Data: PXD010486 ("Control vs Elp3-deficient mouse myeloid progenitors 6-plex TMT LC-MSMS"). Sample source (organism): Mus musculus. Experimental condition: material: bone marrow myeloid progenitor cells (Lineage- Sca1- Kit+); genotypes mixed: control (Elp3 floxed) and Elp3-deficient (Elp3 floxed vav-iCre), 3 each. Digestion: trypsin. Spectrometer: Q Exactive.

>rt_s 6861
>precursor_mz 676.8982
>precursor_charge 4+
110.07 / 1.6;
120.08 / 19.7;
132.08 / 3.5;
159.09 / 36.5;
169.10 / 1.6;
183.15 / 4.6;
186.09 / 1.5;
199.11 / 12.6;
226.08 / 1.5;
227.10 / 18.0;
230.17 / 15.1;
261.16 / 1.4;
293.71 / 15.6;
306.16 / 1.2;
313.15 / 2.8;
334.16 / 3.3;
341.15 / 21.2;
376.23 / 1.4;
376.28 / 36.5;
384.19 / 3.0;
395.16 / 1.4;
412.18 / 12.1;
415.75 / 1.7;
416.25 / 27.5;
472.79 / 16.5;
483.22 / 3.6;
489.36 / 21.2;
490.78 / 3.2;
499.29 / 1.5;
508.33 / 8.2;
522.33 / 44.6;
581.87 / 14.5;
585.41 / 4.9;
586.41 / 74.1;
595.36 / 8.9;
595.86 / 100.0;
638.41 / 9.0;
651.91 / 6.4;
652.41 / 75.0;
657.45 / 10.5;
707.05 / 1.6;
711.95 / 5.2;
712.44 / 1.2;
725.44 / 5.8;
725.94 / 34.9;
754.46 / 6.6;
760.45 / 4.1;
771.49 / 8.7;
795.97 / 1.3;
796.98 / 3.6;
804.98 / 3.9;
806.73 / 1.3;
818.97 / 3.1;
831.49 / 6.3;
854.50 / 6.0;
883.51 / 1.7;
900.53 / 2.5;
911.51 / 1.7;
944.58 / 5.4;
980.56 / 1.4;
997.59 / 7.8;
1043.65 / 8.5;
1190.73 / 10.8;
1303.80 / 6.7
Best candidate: [TMT6plex]-K[TMT6plex]EDLVFIFWAPENAPLK[TMT6plex] [high]
Modified residues: a TMT 6/10/11-plex tag on the N-terminus, a TMT 6/10/11-plex tag on K1 and a TMT 6/10/11-plex tag on K17
Molecular formula: C122[13C]12H205N24[15N]3O31
Error: +1.1 ppm
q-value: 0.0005
Source protein: Cofilin-1 (Cfl1, P18760)
Measured neutral mass: 2703.564 Da
Order taken from the database: K1-D3
Assignments:
  120.08 F immonium
  159.09 W immonium
  169.10 int(AP)
  186.09 int(NA)
  199.11 int(PE-CO)
  227.10 int(PE)
  230.17 whole tag
  261.16 int(FI)
  293.71 y3++
  306.16 int(FW-CO)
  334.16 int(FW)
  341.15 int(PEN)
  376.28 y1+
  412.18 int(APEN)
  416.25 b3++
  472.79 b4++
  489.36 y2+
  490.78 y7-NH3++
  499.29 y7++
  522.33 b5++
  586.41 y3+
  595.86 b6++
  652.41 b7++
  657.45 y4+
  725.94 b8++
  754.46 y5-NH3+
  771.49 y5+
  818.97 b9++
  831.49 b3+
  854.50 b10++
  883.51 y6-NH3+
  900.53 y6+
  944.58 b4+
  980.56 y7-NH3+
  997.59 y7+
  1043.65 b5+
  1190.73 b6+
  1303.80 b7+